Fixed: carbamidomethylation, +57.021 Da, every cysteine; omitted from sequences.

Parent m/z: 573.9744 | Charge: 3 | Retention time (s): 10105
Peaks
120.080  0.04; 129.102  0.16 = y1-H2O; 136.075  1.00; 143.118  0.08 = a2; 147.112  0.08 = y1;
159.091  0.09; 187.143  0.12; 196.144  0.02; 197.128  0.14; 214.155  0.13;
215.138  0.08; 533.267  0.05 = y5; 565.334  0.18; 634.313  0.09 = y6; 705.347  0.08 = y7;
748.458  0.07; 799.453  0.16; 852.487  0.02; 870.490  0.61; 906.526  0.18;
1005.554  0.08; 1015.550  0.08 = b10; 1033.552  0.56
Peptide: GLLTLTSDLTATGNSQK [90%]
Precursor mass error: -2.1 ppm
Intensity explained: 15%
Bonds covered: 4 of 16
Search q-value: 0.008
Source protein: AsmA domain-containing protein (PP_0287, Q88R47)
Taxon: Pseudomonas putida
Order not shown by the fragments: G1-T10, G13-Q16

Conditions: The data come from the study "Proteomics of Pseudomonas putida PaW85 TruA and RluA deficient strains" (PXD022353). The sample is from Pseudomonas putida KT2440. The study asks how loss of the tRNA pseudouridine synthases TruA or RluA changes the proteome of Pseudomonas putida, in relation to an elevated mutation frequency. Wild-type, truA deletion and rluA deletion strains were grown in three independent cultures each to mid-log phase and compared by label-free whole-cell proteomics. Recorded for this sample: strain: PaW85 (KT2440 isogenic); material: whole cells; genotype: rluA deletion; medium: M9 glucose + casamino acids; time: mid-log phase. Enzymatic digestion was performed using trypsin. Acquired on LTQ Orbitrap XL.